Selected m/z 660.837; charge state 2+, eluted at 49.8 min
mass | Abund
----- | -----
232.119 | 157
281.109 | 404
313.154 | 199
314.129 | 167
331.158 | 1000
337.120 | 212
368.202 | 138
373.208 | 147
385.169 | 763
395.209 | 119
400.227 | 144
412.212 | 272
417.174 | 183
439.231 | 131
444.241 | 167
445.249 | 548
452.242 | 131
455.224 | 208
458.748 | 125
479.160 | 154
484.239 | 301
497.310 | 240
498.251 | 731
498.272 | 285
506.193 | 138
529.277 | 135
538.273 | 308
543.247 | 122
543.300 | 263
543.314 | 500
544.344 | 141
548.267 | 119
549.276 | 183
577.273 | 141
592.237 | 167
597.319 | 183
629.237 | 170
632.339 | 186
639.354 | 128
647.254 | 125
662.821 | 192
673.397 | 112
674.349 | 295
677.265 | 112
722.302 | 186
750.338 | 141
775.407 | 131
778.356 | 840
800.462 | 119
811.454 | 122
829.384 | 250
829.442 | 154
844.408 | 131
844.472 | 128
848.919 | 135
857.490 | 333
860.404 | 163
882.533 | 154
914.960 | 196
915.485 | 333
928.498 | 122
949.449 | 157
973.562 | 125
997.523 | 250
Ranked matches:
1) TGATIVPTDAIFD: 60%
Peaks accounted for: 281.109 is y2; 778.356 is y7; 331.158 is b4; 444.241 is b5; 543.314 is b6; 314.129 is internal-PTD; 385.169 is internal-PTDA; 498.251 is internal-PTDAI

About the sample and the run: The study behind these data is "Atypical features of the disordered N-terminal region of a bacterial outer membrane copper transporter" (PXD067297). The specimen is from Caulobacter vibrioides NA1000. Recorded for this sample: strain: NA1000; medium: PYE. Proteins were digested with trypsin. Instrument | timsTOF Pro.